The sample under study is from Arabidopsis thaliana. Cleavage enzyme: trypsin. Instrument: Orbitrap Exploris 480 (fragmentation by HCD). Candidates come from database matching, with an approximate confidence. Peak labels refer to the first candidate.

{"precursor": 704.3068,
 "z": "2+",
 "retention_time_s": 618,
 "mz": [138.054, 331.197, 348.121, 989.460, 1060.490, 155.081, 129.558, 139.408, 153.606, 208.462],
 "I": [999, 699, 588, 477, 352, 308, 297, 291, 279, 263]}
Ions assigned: 331.197 y3 | 348.121 b3 | 989.460 y10 | 1060.490 y11 | 155.081 b2-CH4SO
Candidate peptides:
1. AM[+15.9949]EAGEDSGNVPSK: toss-up, 60%